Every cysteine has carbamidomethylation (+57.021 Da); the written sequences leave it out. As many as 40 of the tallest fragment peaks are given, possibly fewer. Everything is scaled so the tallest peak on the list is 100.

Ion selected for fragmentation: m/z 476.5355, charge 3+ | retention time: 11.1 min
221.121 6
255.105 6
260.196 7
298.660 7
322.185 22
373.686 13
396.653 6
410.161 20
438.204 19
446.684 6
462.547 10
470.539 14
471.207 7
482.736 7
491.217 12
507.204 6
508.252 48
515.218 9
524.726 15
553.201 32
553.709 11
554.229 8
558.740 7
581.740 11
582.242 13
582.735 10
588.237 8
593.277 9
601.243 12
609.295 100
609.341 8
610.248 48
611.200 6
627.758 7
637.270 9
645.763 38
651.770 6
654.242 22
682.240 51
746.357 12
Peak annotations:
  322.185 y2 +FR
  508.252 y4 +GE
  609.295 y5 +T
  746.357 y6 +H
  373.686 y6++
  438.204 y7++ +E
  581.740 y10++ +N(deam)GD
  610.248 y11++ +G
  645.763 y12++ +A
  553.201 b6
  682.240 b7 +E
  410.161 b8++ +H
  553.709 b11++ +TGE
  491.217 y4-NH3
  515.218 y9-H2O++
  601.243 y11-H2O++
  654.242 a7
  470.539 precursor-H2O+++
  582.242 y10++ M+1
Proposed sequence: HAGN(deam)GDEHTGEFR, 85%
Modifications: deamidation on N4
Chemical formula: C58H82N20O23
Calculated mass: 1426.5862 Da
Explained intensity: 76%
Backbone bonds with an ion: 8 of 12
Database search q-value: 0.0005
Stretches of unproven order: N4-D6, G10-E11, F12-R13

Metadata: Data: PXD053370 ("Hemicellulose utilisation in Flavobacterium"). The specimen is from Flavobacterium sp. F52. Sample details: strain: DSM2064 (UW101); material: whole cells; medium: minimal A medium with xyloglucan. The protease here was trypsin. MS instrument: Orbitrap Fusion.